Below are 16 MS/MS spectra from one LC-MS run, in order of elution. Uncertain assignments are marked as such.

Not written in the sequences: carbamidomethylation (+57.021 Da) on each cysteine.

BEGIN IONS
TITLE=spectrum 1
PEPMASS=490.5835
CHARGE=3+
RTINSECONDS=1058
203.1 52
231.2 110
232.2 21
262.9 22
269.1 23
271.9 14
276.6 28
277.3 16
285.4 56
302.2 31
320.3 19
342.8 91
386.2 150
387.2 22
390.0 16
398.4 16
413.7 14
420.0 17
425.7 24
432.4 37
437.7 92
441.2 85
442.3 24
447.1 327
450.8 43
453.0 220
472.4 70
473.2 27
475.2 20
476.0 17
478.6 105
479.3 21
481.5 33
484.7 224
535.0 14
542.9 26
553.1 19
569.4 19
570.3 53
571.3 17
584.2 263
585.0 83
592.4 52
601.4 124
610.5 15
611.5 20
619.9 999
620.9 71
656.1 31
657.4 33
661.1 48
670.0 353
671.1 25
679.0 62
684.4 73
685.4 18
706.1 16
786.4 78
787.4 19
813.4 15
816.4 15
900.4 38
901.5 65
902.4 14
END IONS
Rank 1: RTQPSSEN(deam)KTAHL
Confidence: very strong, 99%
Modified residues: deamidation on N8
Chemical formula: C60H100N20O23
Bond coverage: 8 of 12
Fragment assignments: 269.1 -> y2, 441.2 -> y4, 684.4 -> y6, 342.8 -> y6^2, 813.4 -> y7, 900.4 -> y8, 450.8 -> y8^2, 542.9 -> y10^2, 386.2 -> b3, 570.3 -> b5, 786.4 -> b7, 901.5 -> b8, 601.4 -> b11^2, 670.0 -> b12^2, 447.1 -> b12^3, 484.7 -> precursor-H2O^3, 387.2 -> b3 M+1, 442.3 -> y4 M+1, 571.3 -> b5 M+1, 685.4 -> y6 M+1, 787.4 -> b7 M+1, 902.4 -> b8 M+1

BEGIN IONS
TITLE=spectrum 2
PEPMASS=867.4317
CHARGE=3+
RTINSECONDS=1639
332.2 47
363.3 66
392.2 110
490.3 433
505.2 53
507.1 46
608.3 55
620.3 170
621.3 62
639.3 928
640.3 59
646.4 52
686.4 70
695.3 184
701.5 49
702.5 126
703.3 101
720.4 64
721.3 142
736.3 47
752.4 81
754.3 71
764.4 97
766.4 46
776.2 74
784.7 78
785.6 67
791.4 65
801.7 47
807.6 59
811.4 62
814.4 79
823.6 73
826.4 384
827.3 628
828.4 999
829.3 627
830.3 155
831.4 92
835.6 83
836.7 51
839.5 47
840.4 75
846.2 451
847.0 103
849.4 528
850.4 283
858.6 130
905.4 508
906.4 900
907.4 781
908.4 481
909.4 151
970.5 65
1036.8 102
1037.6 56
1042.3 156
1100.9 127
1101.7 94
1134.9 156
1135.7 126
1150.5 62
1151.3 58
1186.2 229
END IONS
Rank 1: TKAVKSAEAAAEATKNM(ox)EAGAGRASY as its M+1 isotope
Confidence: weak, 40%
Alternative assignments: anything else - weak, 60%
Fragment assignments: 752.4 -> y8, 1036.8 -> y21^2, 1100.9 -> y22^2

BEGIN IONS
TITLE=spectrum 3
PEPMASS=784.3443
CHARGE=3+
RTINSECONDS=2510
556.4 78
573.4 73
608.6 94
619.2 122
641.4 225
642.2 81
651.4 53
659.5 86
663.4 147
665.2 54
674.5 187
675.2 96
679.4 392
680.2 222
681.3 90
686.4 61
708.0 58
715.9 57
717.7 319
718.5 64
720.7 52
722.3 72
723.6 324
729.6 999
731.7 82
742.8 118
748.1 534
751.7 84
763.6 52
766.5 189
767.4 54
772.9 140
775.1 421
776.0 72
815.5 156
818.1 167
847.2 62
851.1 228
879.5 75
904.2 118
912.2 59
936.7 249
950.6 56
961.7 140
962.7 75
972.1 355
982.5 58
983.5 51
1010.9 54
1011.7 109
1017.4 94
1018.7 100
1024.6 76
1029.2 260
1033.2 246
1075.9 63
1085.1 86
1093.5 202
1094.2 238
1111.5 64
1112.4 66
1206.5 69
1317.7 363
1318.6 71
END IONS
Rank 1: NGDPKDDFQKPN(deam)GSQAGNANEF
Confidence: strong, 95%
Modified residues: deamidation on N12
Chemical formula: C98H143N29O39
Bond coverage: 14 of 21
Fragment assignments: 651.4 -> y6, 722.3 -> y7, 1206.5 -> y12, 731.7 -> y14^2, 1033.2 -> y19^2, 1017.4 -> b9, 573.4 -> b10^2, 679.4 -> b12^2, 708.0 -> b13^2, 751.7 -> b14^2, 815.5 -> b15^2, 851.1 -> b16^2, 879.5 -> b17^2, 936.7 -> b18^2, 972.1 -> b19^2, 1029.2 -> b20^2, 1093.5 -> b21^2, 729.6 -> b21^3

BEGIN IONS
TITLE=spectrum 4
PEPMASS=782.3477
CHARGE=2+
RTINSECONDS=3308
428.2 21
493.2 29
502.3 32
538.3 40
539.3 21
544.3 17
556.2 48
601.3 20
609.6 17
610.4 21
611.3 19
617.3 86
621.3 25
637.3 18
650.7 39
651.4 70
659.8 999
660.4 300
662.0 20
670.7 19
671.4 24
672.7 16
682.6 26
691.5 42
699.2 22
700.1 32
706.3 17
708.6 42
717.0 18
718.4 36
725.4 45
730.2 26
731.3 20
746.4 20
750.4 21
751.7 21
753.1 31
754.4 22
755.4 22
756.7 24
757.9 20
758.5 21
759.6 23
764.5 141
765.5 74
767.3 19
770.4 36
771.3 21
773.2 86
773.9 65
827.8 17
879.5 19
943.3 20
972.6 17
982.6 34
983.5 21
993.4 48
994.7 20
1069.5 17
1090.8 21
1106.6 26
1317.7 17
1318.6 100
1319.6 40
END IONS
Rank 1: NMPN(deam)LNEEQRNGF
Confidence: strong, 95%
Modified residues: deamidation on N4
Chemical formula: C64H98N20O24S
Bond coverage: 7 of 12
Fragment assignments: 493.2 -> y4, 621.3 -> y5, 750.4 -> y6, 993.4 -> y8, 1106.6 -> y9, 1318.6 -> y11, 659.8 -> y11^2, 725.4 -> y12^2, 943.3 -> b8, 773.2 -> precursor-H2O^2, 1319.6 -> y11 M+1

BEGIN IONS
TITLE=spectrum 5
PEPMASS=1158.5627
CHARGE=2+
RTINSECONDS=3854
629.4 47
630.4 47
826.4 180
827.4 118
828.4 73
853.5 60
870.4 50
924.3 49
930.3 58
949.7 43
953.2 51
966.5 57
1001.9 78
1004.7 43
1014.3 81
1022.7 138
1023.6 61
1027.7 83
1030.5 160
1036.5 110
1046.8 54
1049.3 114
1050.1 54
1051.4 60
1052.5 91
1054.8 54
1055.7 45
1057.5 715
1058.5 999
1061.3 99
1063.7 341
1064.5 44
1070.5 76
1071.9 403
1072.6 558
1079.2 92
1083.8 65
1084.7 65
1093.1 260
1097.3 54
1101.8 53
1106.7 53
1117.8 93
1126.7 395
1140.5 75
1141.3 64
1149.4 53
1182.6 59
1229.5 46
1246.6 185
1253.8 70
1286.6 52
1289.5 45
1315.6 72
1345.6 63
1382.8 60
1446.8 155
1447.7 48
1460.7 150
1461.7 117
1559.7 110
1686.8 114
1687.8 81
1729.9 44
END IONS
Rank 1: SNQQEGIITVTDM(ox)KGNN(deam)SHIL
Confidence: weak, 60%
Alternative assignments: SNQQEGIITVTDM(ox)KGN(deam)NSHIL - very weak, 35%
Localization is not certain.
Fragment assignments, taking the likeliest candidate: 1030.5 -> y9, 1246.6 -> y11, 1345.6 -> y12, 1446.8 -> y13, 1559.7 -> y14, 1729.9 -> y16, 1058.5 -> y19^2, 870.4 -> b8, 1070.5 -> b10, 1286.6 -> b12, 1036.5 -> b19^2, 1093.1 -> b20^2, 1229.5 -> y11-NH3, 1049.3 -> y19-H2O^2, 853.5 -> b8-NH3, 1052.5 -> b10-H2O, 1447.7 -> y13 M+1

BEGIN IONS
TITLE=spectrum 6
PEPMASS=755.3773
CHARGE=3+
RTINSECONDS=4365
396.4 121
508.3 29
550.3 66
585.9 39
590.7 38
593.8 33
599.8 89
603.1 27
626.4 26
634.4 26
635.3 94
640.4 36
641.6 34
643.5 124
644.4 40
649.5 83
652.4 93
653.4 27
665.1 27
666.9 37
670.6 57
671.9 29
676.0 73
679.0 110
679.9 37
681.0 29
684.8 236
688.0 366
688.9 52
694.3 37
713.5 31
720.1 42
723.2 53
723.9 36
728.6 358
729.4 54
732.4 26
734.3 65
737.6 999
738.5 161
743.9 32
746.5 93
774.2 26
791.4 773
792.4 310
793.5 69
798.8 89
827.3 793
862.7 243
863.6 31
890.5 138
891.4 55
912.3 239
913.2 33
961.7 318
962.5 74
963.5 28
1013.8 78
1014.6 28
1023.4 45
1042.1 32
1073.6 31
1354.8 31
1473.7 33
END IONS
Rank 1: N(deam)SSEQSQKGGLSVAVPGEIRGY
Confidence: moderate, 65%
Alternative assignments: NSSEQ(deam)SQKGGLSVAVPGEIRGY - very weak, 10%; NSSEQSQ(deam)KGGLSVAVPGEIRGY - very weak, 5%; anything else - very weak, 20%
Localization is not certain.
Fragment assignments, taking the likeliest candidate: 508.3 -> y4, 694.3 -> y6, 791.4 -> y7, 396.4 -> y7^2, 961.7 -> y9, 634.4 -> b6, 603.1 -> b12^2, 652.4 -> b13^2, 1473.7 -> b15, 737.6 -> b15^2, 1013.8 -> b20^2, 1042.1 -> b21^2, 643.5 -> b13-H2O^2, 728.6 -> b15-H2O^2, 679.0 -> b14-H2O^2 or y14-H2O^2, 688.0 -> y14^2 or b14^2, 890.5 -> y8 or b8, 792.4 -> y7 M+1

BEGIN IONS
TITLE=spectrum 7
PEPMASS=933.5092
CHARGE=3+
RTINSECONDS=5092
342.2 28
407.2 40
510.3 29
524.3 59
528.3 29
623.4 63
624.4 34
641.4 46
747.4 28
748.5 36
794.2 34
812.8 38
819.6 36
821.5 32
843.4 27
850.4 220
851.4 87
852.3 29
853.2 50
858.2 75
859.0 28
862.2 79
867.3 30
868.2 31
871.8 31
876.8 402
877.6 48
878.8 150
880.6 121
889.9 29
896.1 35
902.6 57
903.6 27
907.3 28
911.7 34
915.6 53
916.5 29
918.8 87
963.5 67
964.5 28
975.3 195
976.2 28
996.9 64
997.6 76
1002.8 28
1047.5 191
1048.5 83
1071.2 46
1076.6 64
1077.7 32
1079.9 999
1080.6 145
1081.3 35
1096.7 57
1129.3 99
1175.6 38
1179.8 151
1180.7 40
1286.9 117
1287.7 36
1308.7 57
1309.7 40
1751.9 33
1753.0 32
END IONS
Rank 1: IIN(deam)VTVPGHDPHITKVIIPEKSQN(deam)F
Confidence: moderate, 80%
Alternative assignments: IIN(deam)VTVPGHDPHITKVIIPEKSQ(deam)NF - very weak, 20%
Localization is not certain.
Fragment assignments, taking the likeliest candidate: 850.4 -> y7, 963.5 -> y8, 1076.6 -> y9, 1175.6 -> y10, 1751.9 -> y15, 876.8 -> y15^2, 1002.8 -> y17^2, 1079.9 -> y19^2, 1129.3 -> y20^2, 1179.8 -> y21^2, 1286.9 -> y23^2, 342.2 -> b3, 1047.5 -> b10, 748.5 -> b14^2, 862.2 -> b16^2, 918.8 -> b17^2, 975.3 -> b18^2, 878.8 -> b24^3, 851.4 -> y7 M+1, 964.5 -> y8 M+1, 1048.5 -> b10 M+1, 1077.7 -> y9 M+1, 1753.0 -> y15 M+1

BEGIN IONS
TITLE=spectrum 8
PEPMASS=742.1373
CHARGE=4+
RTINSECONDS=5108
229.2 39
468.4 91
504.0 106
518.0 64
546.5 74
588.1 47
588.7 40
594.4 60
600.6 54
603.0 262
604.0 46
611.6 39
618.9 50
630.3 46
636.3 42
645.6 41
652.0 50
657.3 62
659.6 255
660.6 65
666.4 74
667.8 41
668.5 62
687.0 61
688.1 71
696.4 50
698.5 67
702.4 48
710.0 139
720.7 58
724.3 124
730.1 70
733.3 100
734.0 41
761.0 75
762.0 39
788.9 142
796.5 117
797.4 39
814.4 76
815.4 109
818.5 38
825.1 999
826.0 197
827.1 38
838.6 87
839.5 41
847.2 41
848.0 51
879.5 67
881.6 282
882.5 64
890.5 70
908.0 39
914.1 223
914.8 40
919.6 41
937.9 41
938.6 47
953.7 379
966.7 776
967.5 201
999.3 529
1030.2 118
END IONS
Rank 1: IIAQVAKNPVGLIGAEN(deam)ATGETDPSHSKF
Confidence: weak, 45%
Alternative assignments: anything else - weak, 55%
Fragment assignments: 702.4 -> y6, 761.0 -> y14^2, 796.5 -> y15^2, 825.1 -> y16^2, 881.6 -> y17^2, 966.7 -> y19^2, 710.0 -> y21^3, 914.1 -> y27^3, 724.3 -> b7, 838.6 -> b8, 468.4 -> b9^2, 603.0 -> b12^2, 659.6 -> b13^2, 688.1 -> b14^2, 839.5 -> b8 M+1

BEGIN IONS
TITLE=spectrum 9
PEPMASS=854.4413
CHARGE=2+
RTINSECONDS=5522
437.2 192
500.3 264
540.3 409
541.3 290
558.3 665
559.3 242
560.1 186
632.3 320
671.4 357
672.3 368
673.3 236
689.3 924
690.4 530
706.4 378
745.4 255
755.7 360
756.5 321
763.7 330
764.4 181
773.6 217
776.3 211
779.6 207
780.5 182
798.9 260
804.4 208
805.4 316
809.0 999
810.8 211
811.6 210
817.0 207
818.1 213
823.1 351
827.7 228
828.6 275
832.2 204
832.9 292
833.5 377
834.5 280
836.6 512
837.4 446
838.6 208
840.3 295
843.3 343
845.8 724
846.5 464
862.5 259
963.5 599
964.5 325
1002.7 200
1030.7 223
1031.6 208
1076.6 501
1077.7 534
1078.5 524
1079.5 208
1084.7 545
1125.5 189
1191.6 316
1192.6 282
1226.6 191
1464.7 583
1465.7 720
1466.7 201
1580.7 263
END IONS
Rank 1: KN(deam)CIDITGVRLPTGY
Confidence: strong, 95%
Modified residues: deamidation on N2
Chemical formula: C74H122N20O24S
Bond coverage: 8 of 14
Fragment assignments: 437.2 -> y4, 706.4 -> y6, 805.4 -> y7, 862.5 -> y8, 963.5 -> y9, 1076.6 -> y10, 1191.6 -> y11, 1464.7 -> y13, 632.3 -> b5, 745.4 -> b6, 846.5 -> b7, 500.3 -> b4-NH3, 845.8 -> precursor-H2O^2, 964.5 -> y9 M+1, 1192.6 -> y11 M+1

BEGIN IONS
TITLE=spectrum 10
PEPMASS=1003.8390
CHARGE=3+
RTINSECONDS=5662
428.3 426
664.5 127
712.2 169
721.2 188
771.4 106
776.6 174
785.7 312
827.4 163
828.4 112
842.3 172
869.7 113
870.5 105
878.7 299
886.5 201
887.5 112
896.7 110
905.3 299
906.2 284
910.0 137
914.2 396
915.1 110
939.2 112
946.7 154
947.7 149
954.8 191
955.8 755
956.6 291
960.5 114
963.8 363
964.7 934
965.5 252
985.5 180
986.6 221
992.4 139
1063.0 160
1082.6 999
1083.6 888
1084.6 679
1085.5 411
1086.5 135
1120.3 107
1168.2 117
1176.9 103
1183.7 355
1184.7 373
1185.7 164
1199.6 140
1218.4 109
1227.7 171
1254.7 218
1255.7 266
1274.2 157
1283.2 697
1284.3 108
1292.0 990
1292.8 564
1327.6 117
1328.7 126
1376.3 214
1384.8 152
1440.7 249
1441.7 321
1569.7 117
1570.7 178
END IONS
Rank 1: N(deam)QELRADGTVNQIEGEATPVN(deam)LTEPAKL
Confidence: weak, 45%
Alternative assignments: NQELRADGTVN(deam)QIEGEATPVN(deam)LTEPAKL - very weak, 25%; NQ(deam)ELRADGTVNQIEGEATPVN(deam)LTEPAKL - very weak, 20%; anything else - very weak, 10%
Localization is not certain.
Fragment assignments, taking the likeliest candidate: 428.3 -> y4, 771.4 -> y7, 886.5 -> y8, 985.5 -> y9, 1082.6 -> y10, 1183.7 -> y11, 1254.7 -> y12, 1184.7 -> y23^2, 986.6 -> b9, 1199.6 -> b11, 1327.6 -> b12, 664.5 -> b12^2, 878.7 -> b16^2, 914.2 -> b17^2, 964.7 -> b18^2, 1120.3 -> b21^2, 1176.9 -> b22^2, 1292.0 -> b24^2, 721.2 -> y14^2 or b13^2, 776.6 -> b14-H2O^2 or y15-H2O^2, 785.7 -> y15^2 or b14^2, 842.3 -> y16^2 or y24^3, 1440.7 -> b13 or y14, 1569.7 -> b14 or y15, 887.5 -> y8 M+1

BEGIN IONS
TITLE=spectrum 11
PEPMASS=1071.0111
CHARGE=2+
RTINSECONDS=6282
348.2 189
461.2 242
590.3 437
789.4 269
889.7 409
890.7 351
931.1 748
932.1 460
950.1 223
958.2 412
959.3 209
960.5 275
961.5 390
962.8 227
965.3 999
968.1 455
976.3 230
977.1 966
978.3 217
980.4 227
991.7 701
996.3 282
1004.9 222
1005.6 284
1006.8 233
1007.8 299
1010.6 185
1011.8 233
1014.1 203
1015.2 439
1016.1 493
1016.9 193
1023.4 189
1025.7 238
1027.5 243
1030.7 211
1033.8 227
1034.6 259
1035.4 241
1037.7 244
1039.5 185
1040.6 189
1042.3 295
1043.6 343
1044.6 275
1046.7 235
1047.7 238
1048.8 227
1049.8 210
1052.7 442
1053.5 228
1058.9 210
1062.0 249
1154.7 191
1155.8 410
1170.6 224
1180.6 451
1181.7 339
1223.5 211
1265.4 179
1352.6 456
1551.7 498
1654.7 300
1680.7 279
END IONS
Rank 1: HN(-nh3)LLEGGQEDFESSGAGKIGL
Confidence: very weak, 35%
Alternative assignments: anything else - moderate, 65%
Fragment assignments: 789.4 -> y9, 1180.6 -> y12, 1551.7 -> y16, 1680.7 -> y17, 348.2 -> b3, 461.2 -> b4, 590.3 -> b5, 961.5 -> b9, 1223.5 -> b11, 1352.6 -> b12, 1654.7 -> b16, 977.1 -> b19^2, 1005.6 -> b20^2, 1062.0 -> precursor-H2O^2, 1181.7 -> y12 M+1

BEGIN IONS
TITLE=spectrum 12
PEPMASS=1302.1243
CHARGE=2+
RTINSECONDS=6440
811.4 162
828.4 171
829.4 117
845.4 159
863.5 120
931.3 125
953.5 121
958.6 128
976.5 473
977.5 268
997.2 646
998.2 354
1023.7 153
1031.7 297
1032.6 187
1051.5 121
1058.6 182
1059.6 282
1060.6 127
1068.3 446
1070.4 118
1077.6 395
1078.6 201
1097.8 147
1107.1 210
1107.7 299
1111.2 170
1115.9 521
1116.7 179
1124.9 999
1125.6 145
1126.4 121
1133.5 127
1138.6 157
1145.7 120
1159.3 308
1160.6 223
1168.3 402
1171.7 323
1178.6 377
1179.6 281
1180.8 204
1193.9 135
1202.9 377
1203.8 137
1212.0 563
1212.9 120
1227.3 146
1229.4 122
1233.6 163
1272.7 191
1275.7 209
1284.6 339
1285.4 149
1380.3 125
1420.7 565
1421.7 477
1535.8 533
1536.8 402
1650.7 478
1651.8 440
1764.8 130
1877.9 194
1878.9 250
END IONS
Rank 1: FNEKSKELTTEIDN(deam)NIEQISSY
Confidence: moderate, 65%
Alternative assignments: FNEKSKELTTEIDNN(deam)IEQISSY - very weak, 25%
Localization is not certain.
Fragment assignments, taking the likeliest candidate: 953.5 -> y8, 1107.1 -> y19^2, 1171.7 -> y20^2, 863.5 -> b7, 976.5 -> b8, 1077.6 -> b9, 1178.6 -> b10, 1420.7 -> b12, 1535.8 -> b13, 1650.7 -> b14, 1764.8 -> b15, 1877.9 -> b16, 1124.9 -> b19^2, 1168.3 -> b20^2, 1051.5 -> y9-NH3, 845.4 -> b7-H2O, 958.6 -> b8-H2O, 1059.6 -> b9-H2O, 1160.6 -> b10-H2O, 977.5 -> b8 M+1, 1078.6 -> b9 M+1, 1179.6 -> b10 M+1, 1421.7 -> b12 M+1, 1536.8 -> b13 M+1, 1651.8 -> b14 M+1, 1878.9 -> b16 M+1

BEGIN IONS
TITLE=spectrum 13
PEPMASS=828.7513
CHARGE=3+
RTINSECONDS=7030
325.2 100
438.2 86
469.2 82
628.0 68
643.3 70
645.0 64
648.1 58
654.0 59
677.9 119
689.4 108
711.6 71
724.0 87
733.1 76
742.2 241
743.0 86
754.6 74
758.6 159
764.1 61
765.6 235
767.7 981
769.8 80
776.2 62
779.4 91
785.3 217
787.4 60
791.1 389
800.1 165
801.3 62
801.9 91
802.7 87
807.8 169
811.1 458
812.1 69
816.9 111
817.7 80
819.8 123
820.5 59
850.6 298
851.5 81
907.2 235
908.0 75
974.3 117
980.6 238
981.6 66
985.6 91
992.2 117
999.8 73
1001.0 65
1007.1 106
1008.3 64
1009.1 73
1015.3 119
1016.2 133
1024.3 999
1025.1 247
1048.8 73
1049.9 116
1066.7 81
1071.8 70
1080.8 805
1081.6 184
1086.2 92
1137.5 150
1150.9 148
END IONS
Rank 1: NPILSM(ox)LTN(deam)Q(deam)TGEAGRLSNISHL
Confidence: weak, 55%
Alternative assignments: NPILSM(ox)LTN(deam)QTGEAGRLSN(deam)ISHL - weak, 40%; NPILSM(ox)LTNQ(deam)TGEAGRLSN(deam)ISHL - very weak, 5%
Localization is not certain.
Fragment assignments, taking the likeliest candidate: 469.2 -> y4, 677.9 -> y13^2, 800.1 -> y15^2, 850.6 -> y16^2, 907.2 -> y17^2, 980.6 -> y18^2, 1024.3 -> y19^2, 1080.8 -> y20^2, 1137.5 -> y21^2, 758.6 -> y21^3, 325.2 -> b3, 438.2 -> b4, 645.0 -> b12^2, 791.1 -> y22^3 or y15-H2O^2

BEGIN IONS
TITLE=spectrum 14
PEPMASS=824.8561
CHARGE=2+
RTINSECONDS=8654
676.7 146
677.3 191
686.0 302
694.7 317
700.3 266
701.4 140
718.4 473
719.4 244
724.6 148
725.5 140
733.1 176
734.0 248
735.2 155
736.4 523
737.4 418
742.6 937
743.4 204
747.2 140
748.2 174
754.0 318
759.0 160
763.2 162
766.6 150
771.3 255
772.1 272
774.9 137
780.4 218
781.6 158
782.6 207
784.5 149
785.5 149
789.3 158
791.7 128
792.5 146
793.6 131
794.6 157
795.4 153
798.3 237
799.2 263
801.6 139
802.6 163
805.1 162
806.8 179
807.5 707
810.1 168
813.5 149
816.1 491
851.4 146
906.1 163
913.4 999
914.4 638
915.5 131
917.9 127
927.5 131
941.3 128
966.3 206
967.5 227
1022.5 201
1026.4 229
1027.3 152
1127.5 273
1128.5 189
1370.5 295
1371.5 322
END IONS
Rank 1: SFDATTLDDN(deam)GTMLF
Confidence: strong, 85%
Alternative assignments: anything else - very weak, 15%
Modified residues: deamidation on N10
Chemical formula: C71H105N15O28S
Bond coverage: 6 of 14
Fragment assignments: 798.3 -> y7, 913.4 -> y8, 1026.4 -> y9, 1127.5 -> y10, 736.4 -> b7, 851.4 -> b8, 966.3 -> b9, 1370.5 -> b13, 780.4 -> y7-H2O, 718.4 -> b7-H2O, 816.1 -> precursor-H2O^2, 719.4 -> b7-H2O M+1, 914.4 -> y8 M+1, 1027.3 -> y9 M+1, 1128.5 -> y10 M+1

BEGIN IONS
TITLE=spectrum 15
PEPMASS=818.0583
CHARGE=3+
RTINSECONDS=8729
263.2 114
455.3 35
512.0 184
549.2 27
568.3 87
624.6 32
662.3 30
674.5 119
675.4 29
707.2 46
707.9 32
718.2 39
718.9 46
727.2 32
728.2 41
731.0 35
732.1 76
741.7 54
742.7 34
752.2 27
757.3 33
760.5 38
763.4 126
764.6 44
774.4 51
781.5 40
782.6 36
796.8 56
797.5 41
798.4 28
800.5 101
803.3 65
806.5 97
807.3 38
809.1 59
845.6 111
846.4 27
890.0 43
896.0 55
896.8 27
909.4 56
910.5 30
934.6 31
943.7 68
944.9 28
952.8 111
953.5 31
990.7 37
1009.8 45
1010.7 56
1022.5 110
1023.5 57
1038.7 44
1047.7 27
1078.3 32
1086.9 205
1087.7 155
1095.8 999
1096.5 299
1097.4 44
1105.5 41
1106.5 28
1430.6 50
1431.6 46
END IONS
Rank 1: N(deam)RAPQPDELPEVDNLTLDGNPF
Confidence: moderate, 80%
Alternative assignments: NRAPQ(deam)PDELPEVDNLTLDGNPF - very weak, 20%
Localization is not certain.
Fragment assignments, taking the likeliest candidate: 263.2 -> y2, 549.2 -> y5, 662.3 -> y6, 763.4 -> y7, 1105.5 -> y10, 1430.6 -> y13, 568.3 -> b5, 909.4 -> b8, 455.3 -> b8^2, 1022.5 -> b9, 512.0 -> b9^2, 674.5 -> b12^2, 732.1 -> b13^2, 845.6 -> b15^2, 896.0 -> b16^2, 952.8 -> b17^2, 1038.7 -> b19^2, 1095.8 -> b20^2, 1086.9 -> b20-H2O^2 or b20-NH3^2, 910.5 -> b8 M+1, 1023.5 -> b9 M+1, 1106.5 -> y10 M+1, 1431.6 -> y13 M+1

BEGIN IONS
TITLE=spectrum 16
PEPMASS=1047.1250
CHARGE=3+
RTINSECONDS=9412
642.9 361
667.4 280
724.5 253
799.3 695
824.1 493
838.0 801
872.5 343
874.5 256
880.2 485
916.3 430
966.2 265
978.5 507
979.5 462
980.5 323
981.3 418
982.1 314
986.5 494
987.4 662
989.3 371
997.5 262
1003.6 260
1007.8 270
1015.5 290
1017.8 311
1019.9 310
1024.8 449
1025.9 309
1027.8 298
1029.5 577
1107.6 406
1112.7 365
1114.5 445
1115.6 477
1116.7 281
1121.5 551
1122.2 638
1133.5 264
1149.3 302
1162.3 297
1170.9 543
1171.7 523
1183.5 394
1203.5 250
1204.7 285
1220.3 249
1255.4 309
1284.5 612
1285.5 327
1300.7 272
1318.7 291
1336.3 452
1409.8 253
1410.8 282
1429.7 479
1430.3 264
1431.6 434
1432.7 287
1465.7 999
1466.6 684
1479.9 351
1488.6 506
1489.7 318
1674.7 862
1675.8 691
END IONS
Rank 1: AGNGIICGEDTDLDGWPNENLVCVAN(deam)ATY
Confidence: strong, 85%
Alternative assignments: anything else - very weak, 15%
Modified residues: deamidation on N26
Chemical formula: C132H199N35O50S2
Bond coverage: 12 of 28
Fragment assignments: 799.3 -> y7, 1465.7 -> y13, 872.5 -> b9, 987.4 -> b10, 1203.5 -> b12, 1431.6 -> b14, 1488.6 -> b15, 1674.7 -> b16, 838.0 -> b16^2, 1007.8 -> b19^2, 1121.5 -> b21^2, 1170.9 -> b22^2, 1300.7 -> b24^2, 1336.3 -> b25^2, 1479.9 -> b28^2, 1112.7 -> b21-H2O^2, 1432.7 -> b14 M+1, 1466.6 -> y13 M+1, 1489.7 -> b15 M+1, 1675.8 -> b16 M+1

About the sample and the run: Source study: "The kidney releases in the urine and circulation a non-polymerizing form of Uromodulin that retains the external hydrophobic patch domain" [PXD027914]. Origin (species): Homo sapiens. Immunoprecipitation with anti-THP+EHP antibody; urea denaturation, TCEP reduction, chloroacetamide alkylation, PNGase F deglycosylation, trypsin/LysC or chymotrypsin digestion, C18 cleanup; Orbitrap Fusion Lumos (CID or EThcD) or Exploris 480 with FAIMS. The peptides result from digestion with chymotrypsin. Fragment ions were generated by CID. Low-resolution MS/MS; allow 0.5 m/z on fragment masses.